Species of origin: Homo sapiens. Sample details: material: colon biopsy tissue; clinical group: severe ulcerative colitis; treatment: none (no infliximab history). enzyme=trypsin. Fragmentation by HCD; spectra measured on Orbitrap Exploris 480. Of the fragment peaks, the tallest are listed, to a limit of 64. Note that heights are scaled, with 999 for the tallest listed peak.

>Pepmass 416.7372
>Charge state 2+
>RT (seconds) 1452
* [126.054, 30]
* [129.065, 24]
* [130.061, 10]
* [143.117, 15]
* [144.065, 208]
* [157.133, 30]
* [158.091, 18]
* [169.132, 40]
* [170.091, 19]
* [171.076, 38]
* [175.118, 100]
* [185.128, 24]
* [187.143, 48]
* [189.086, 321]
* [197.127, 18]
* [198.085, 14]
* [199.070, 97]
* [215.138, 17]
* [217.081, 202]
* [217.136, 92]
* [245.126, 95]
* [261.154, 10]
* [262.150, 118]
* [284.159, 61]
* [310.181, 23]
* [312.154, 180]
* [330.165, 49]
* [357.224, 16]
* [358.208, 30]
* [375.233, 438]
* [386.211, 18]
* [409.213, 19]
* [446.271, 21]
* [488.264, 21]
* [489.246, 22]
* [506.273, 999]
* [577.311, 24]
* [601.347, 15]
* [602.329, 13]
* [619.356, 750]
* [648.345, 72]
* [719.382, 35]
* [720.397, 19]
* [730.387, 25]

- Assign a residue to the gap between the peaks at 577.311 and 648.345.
  They sit 71.034 apart, and that matches alanine (A) (residue mass 71.037).

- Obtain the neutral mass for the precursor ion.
  Neutral mass: 831.460 Da; formula: (m/z − 1.00728) × 2.

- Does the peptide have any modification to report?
  No, nothing to report.

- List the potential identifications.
  LAAMASIR
Probability: 0.98
Other contenders: none close

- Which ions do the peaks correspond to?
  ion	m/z
a(2)	157.133
y(1)-NH3	158.091
y(1)	175.118
b(2)	185.128
y(3)-H2O	357.224
y(3)-NH3	358.208
y(3)	375.233
y(4)	446.271
y(5)	577.311
y(6)	648.345
y(7)	719.382

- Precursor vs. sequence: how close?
  The calculated m/z equals 416.7391; accordingly, the error equals -4.6 ppm.

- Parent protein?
  Large ribosomal subunit protein uL13m (MRPL13, Q9BYD1), residues 31 to 38.

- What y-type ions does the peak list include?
  y1, y3, y4, y5, y6 and y7.